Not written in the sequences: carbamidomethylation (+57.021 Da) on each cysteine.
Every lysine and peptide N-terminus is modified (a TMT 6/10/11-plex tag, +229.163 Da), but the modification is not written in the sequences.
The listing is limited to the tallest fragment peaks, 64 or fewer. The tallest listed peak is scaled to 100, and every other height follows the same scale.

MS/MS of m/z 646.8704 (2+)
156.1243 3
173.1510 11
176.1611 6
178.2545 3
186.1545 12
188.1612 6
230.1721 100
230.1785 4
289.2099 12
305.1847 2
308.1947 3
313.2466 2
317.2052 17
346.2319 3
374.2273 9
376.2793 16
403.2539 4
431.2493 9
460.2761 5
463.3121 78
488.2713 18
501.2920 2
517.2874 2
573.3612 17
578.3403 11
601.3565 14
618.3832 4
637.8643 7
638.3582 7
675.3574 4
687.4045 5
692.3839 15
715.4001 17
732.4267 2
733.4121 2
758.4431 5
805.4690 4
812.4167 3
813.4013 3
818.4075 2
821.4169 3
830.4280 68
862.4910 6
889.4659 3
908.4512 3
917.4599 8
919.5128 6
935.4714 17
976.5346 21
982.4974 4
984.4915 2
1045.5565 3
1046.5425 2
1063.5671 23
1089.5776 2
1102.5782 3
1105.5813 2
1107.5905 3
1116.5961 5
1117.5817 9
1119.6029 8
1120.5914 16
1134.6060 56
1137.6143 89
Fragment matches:
m/z 376.2793: y1+
m/z 463.3121: y2+
m/z 578.3403: y3+
m/z 692.3839: y4+
m/z 805.4690: y5+
m/z 862.4910: y6+
m/z 919.5128: y7+
m/z 976.5346: y8+
m/z 317.2052: b1+
m/z 374.2273: b2+
m/z 431.2493: b3+
m/z 488.2713: b4+
m/z 601.3565: b5+
m/z 715.4001: b6+
m/z 830.4280: b7+
m/z 917.4599: b8+
m/z 675.3574: y4-NH3+
m/z 812.4167: b7-H2O+
m/z 813.4013: b7-NH3+
m/z 289.2099: a1+
m/z 346.2319: a2+
m/z 403.2539: a3+
m/z 460.2761: a4+
m/z 573.3612: a5+
m/z 687.4045: a6+
m/z 889.4659: a8+
m/z 637.8643: precursor-H2O++
m/z 638.3582: precursor-NH3++
m/z 230.1721: cleaved tag
Interpretation: SGGGLNDSK
Posterior probability: 99%
Formula: C48[13C]8H95N13[15N]2O19
Theoretical neutral mass: 1291.7138 Da
Error: +9.6 ppm
Backbone bonds with an ion: 8 of 8
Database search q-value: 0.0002
Protein: Glycine betaine methyltransferase (mtgB, Q24SP7)
Protein positions: 313-321
Measured neutral mass: 1291.726 Da
Residues whose order the peaks leave open: none

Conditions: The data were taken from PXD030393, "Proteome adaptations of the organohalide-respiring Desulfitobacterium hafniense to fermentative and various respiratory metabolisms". Organism of origin: Desulfitobacterium hafniense DCB-2. The sample: strain: DCB-2; material: cells; extract: OFF-Gel peptide fraction; fraction: 07. The digest was prepared with trypsin. How were the spectra acquired? On Orbitrap Fusion Lumos, using HCD.